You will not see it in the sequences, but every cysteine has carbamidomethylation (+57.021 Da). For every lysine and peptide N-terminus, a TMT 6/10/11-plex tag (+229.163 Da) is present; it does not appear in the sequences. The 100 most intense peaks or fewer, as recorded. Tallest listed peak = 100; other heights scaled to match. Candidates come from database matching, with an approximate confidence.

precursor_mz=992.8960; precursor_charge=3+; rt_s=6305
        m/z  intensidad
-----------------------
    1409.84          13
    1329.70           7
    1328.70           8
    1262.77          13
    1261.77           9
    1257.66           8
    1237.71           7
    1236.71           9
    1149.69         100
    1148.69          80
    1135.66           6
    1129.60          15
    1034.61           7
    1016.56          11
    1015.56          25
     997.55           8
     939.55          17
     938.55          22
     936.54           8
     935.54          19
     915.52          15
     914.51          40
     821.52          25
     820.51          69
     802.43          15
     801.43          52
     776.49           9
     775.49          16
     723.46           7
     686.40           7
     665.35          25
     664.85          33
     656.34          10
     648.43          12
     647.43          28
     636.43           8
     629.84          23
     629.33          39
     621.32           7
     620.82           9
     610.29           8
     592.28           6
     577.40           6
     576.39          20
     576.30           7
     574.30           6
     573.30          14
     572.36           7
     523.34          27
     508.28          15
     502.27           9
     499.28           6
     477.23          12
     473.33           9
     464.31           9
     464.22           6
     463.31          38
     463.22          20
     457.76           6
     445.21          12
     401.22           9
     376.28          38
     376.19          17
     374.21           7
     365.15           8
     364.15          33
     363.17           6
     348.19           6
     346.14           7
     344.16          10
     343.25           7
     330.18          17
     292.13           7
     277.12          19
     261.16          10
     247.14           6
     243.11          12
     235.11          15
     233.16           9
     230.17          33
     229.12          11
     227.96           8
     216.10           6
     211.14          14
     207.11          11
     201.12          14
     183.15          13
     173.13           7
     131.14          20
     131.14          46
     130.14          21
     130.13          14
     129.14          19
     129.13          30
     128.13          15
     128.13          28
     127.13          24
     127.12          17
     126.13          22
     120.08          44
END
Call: ITQNDITNQAVSLITTVDPSIFK
Conf.: very strong
Modified residues: only the fixed ones; Elemental formula: C127[13C]8H224N30[15N]2O42; Calculated mass: 2975.6585 Da; Explained intensity: 47%; Backbone bonds with an ion: 18 of 22; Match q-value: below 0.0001; Protein match: Nuclear pore complex protein Nup154 (Nup154, Q9V463); Location: 296-318; Taxon: Drosophila melanogaster; Order not fixed by the main ion series: T2-Q3, V11-I14
Fragment annotation: y1 (376.28), y2 (523.34), y3 (636.43), y4 (723.46), y5 (820.51), y6 (935.54), y7 (1034.61), y8 (1135.66), y9 (1236.71), b1 (343.25), b3 (572.36), b4 (686.40), b5 (801.43), b6 (914.51), b7 (1015.56), b8 (1129.60), b9 (1257.66), b10 (1328.70), b7-18 (997.55), internal SIF-18 (330.18), internal TQN (344.16), internal SIF (348.19), immonium F (120.08), cleaved tag (230.17), reporter (126.13), reporter (127.12), reporter (127.13), reporter (128.13), reporter (128.13), reporter (129.13), reporter (129.14), reporter (130.13), reporter (130.14), reporter (131.14), reporter (131.14), b5 isotope (802.43), y5 isotope (821.52), b6 isotope (915.52), y6 isotope (936.54), b7 isotope (1016.56), y9 isotope (1237.71), b10 isotope (1329.70)

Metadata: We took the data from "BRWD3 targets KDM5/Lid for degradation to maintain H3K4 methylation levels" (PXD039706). Sample from Drosophila melanogaster. Recorded for this sample: material: embryos; time: 18-24 h after egg laying; extract: anti-HA immunoprecipitation; mixed conditions: BRWD3-HA IP and Oregon-R control IP, 3 replicates each. Digested with trypsin. MS instrument: Orbitrap Fusion | fragmentation: HCD.